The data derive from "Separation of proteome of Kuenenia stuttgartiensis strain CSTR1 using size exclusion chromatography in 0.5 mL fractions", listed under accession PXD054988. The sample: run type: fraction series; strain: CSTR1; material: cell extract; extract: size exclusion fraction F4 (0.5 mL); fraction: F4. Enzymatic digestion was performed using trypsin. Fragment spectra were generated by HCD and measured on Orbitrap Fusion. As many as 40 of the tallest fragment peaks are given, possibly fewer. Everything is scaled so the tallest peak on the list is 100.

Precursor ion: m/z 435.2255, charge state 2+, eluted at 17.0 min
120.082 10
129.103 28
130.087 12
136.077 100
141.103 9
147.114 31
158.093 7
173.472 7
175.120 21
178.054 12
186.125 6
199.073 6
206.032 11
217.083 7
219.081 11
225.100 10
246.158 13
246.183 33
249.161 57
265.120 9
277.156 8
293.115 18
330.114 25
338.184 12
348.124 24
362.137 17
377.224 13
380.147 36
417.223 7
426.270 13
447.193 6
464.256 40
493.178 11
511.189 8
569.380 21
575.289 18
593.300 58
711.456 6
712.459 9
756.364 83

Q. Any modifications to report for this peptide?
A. No reportable modification.

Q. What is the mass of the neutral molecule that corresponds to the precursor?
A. Take the m/z, subtract 1.00728, multiply what remains by 2, and you get 868.436 Da.

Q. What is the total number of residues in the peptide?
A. Length: 7 residues.

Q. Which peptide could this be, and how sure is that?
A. IYESMVK, confident

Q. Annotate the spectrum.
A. 129.103: y1-H2O, 130.087: y1-NH3, 136.077: imm(Y), 147.114: y1, 199.073: int. ES-H2O, 217.083: int. ES, 219.081: int. SM, 246.183: y2, 249.161: a2, 265.120: int. YE-CO, 277.156: b2, 293.115: int. YE, 330.114: int. ESM-H2O, 348.124: int. ESM, 362.137: int. YES-H2O, 377.224: y3, 380.147: int. YES, 447.193: int. ESMV, 464.256: y4, 511.189: int. YESM, 575.289: y5-H2O, 593.300: y5, 756.364: y6

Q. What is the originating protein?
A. DNA-directed RNA polymerase subunit beta (rpoB, Q1Q128, Kuenenia stuttgartiensis), residues 1185 to 1191.

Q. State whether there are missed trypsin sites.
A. None.